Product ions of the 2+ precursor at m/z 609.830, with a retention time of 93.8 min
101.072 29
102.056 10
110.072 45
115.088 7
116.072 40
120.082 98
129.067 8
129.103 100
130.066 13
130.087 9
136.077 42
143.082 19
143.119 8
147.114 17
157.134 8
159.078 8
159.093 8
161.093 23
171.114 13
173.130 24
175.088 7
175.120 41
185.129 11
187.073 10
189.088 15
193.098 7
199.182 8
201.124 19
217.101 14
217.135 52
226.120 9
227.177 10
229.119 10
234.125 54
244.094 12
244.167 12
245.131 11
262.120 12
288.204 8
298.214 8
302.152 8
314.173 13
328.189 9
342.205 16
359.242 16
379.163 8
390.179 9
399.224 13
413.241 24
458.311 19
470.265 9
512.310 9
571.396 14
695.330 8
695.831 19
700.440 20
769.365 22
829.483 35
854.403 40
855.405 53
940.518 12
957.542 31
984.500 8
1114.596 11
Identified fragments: 175.12 -> y1 | 288.20 -> y2 | 359.24 -> y3 | 458.31 -> y4 | 571.40 -> y5 | 700.44 -> y6 | 829.48 -> y7 | 957.54 -> y8 | 262.12 -> b2 | 390.18 -> b3 | 940.52 -> y8-NH3 | 470.27 -> y8-H2O++ | 234.13 -> a2 | 342.21 -> EIV internal | 413.24 -> EIVA internal | 101.07 -> immonium Q | 102.06 -> immonium E | 120.08 -> immonium F
First choice: NFQEEIVALR, probability 99%
PTMs: none
Monoisotopic mass: 1217.6404 Da
Explained intensity: 36%
Bonds covered: 8 of 9
Organism: Candida albicans
Observed mass: 1217.645 Da

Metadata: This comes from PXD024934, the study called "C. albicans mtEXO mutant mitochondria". The material is from Candida albicans. Proteins were digested with trypsin. Mass spectrometer: LTQ Orbitrap Elite. Fragmentation method: HCD.